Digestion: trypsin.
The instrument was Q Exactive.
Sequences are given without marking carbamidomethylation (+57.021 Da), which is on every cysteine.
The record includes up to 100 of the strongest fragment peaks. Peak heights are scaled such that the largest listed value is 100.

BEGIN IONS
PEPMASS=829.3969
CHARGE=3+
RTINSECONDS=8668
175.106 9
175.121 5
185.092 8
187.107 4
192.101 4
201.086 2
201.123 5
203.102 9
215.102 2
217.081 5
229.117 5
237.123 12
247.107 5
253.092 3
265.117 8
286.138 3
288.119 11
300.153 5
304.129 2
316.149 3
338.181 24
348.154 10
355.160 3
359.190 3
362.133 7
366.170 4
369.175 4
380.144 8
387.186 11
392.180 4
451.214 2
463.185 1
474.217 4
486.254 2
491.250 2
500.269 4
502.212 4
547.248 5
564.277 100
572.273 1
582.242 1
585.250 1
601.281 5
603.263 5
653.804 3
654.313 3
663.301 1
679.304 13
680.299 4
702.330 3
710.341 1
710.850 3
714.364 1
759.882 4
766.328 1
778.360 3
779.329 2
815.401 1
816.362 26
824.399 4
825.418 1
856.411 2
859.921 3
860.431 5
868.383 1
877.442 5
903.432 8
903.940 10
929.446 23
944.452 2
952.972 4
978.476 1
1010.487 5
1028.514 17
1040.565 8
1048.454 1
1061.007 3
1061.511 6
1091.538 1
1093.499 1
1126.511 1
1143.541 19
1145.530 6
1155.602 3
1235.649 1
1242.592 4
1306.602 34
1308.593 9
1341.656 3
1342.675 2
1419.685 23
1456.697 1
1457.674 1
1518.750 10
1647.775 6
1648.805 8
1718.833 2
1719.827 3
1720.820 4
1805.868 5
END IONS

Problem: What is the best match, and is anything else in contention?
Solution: TTYTDVSAEVLYDVLHDPEYR (confidence 99%)

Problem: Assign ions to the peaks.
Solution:
- 175.11: a2
- 175.12: y1
- 185.09: b2-H2O
- 187.11: VS internal
- 201.09: AE internal
- 201.12: EV-CO internal
- 203.10: b2
- 215.10: DV internal
- 217.08: TD internal
- 229.12: EV internal
- 237.12: TY-CO internal
- 247.11: TY-H2O internal
- 253.09: HD internal
- 265.12: TY internal
- 288.12: SAE internal
- 300.15: AEV internal
- 316.15: TDV internal
- 338.18: y2
- 348.15: b3-H2O
- 362.13: YTD-H2O internal
- 380.14: YTD internal
- 387.19: VSAE internal
- 392.18: LYD internal
- 491.25: VLYD internal
- 547.25: y4-NH3
- 564.28: y4
- 572.27: y9^2+
- 582.24: b5
- 653.80: y10^2+
- 663.30: b6-H2O
- 679.30: y5
- 710.34: y11^2+
- 759.88: y12^2+
- 815.40: y13-H2O^2+
- 816.36: y6
- 824.40: y13^2+
- 859.92: y14^2+
- 903.43: y15^2+
- 903.94: y15^2+ isotope
- 929.45: y7
- 944.45: y16-NH3^2+
- 952.97: y16^2+
- 1010.49: b18^2+
- 1028.51: y8
- 1061.01: y18^2+
- 1061.51: y18^2+ isotope
- 1126.51: y9-NH3
- 1143.54: y9
- 1306.60: y10
- 1419.69: y11
- 1518.75: y12
- 1718.83: y14
- 1719.83: y14 isotope
- 1720.82: y14 2nd isotope
- 1805.87: y15